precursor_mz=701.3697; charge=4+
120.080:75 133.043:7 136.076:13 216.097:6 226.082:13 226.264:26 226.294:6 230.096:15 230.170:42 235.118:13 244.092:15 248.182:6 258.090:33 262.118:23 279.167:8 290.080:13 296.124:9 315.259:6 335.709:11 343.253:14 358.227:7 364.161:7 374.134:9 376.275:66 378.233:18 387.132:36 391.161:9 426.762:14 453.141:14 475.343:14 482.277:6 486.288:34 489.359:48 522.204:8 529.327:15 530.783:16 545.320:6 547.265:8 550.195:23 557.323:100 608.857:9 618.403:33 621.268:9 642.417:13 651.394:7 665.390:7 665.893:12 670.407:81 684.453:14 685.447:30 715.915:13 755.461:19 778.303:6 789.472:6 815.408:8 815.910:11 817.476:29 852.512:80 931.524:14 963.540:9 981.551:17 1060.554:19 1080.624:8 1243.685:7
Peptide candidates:
1. [+229.1629]-GAQAIFNELPC[+57.0215]EYVEPHELK[+229.1629] | 99%
Modified residues: a TMT 6/10/11-plex tag on the N-terminus, carbamidomethylation on C11 and a TMT 6/10/11-plex tag on K20
Monoisotopic mass: 2801.4464 Da
Matched intensity: 79%
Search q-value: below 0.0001
Protein: Alpha-aminoadipic semialdehyde synthase, mitochondrial (AASS, Q9UDR5)
Organism: Homo sapiens
Order not fixed by the main ion series: G1-A2, P10-E12
Fragment annotation: {"120.080": "Imm-F", "133.043": "Imm-C(cam)", "136.076": "Imm-Y", "216.097": "int NE-CO", "226.082": "int NE-H2O", "230.096": "int PC[+57.0215]-CO", "230.170": "intact tag", "235.118": "int PH", "244.092": "int NE", "258.090": "int PC[+57.0215]", "262.118": "int FN", "290.080": "int C[+57.0215]E", "358.227": "b2", "364.161": "int EPH", "376.275": "y1", "378.233": "y4²⁺", "387.132": "int PC[+57.0215]E", "391.161": "int FNE", "426.762": "y5²⁺", "453.141": "int C[+57.0215]EY", "482.277": "y6-H2O²⁺", "486.288": "b3", "489.359": "y2", "529.327": "a4", "550.195": "int PC[+57.0215]EY", "557.323": "b4", "618.403": "y3", "670.407": "b5", "755.461": "y4", "778.303": "int PC[+57.0215]EYVE", "815.408": "y11²⁺", "815.910": "y11²⁺+i", "817.476": "b6", "852.512": "y5", "931.524": "b7", "963.540": "y6-H2O", "981.551": "y6", "1060.554": "b8", "1080.624": "y7", "1243.685": "y8"}

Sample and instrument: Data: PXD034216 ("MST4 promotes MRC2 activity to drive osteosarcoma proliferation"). Source species: Homo sapiens. The sample was digested using trypsin. Mass spectrometer: Orbitrap Fusion. Fragmentation method: HCD.